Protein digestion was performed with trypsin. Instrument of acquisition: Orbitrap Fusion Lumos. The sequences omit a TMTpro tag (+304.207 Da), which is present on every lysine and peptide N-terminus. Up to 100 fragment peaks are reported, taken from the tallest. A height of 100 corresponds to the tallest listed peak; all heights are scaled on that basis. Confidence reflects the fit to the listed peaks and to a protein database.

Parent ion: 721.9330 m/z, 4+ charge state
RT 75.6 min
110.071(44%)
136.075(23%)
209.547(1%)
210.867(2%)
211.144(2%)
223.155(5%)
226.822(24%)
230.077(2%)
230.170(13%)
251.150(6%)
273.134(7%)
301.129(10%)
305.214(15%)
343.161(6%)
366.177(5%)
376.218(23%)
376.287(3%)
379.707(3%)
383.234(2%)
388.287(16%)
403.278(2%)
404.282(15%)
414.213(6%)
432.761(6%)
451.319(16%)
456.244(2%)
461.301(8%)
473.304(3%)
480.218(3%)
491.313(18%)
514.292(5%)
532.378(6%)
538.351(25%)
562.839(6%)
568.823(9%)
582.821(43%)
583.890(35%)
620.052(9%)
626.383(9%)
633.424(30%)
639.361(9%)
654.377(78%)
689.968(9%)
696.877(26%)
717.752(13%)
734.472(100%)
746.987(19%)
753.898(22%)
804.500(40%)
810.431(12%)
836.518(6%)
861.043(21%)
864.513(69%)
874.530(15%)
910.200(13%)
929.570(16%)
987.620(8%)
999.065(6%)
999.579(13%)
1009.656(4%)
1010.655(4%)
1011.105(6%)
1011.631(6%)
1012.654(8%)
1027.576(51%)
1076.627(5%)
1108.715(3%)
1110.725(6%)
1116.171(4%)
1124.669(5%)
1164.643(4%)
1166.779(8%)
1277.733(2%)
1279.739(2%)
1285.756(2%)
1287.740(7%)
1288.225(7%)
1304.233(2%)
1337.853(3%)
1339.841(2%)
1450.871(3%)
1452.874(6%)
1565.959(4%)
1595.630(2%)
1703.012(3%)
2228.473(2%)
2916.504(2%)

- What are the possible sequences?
  VSYPIYHIDNIVKPVSK (prob. 0.99)

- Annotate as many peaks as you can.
  immonium H	110.071
immonium Y	136.075
internal-PI	211.144
internal-HI-CO	223.155
internal-DN	230.077
internal-HI	251.150
internal-YH-CO	273.134
internal-YH	301.129
intact tag	305.214
internal-IDN	343.161
internal-HID	366.177
a1	376.287
b1	404.282
internal-IYH	414.213
y1	451.319
internal-IDNI	456.244
b2-H2O	473.304
internal-HIDN	480.218
b2	491.313
internal-VK	532.378
y2	538.351
b7²⁺	582.821
y5²⁺	583.890
y11³⁺	620.052
a3	626.383
y6²⁺	633.424
b8²⁺	639.361
b3	654.377
y7²⁺	689.968
b9²⁺	696.877
b13³⁺	717.752
y4	734.472
y8²⁺	746.987
b10²⁺	753.898
y9²⁺	804.500
a5	836.518
y10²⁺	861.043
b5	864.513
y11²⁺	929.570
a6	999.579
y12²⁺	1011.105
b6	1027.576
y14²⁺	1116.171
b7	1164.643
y5	1166.779

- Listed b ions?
  b1, b2, b3, b5, b6, b7, b8, b9, b10 and b13.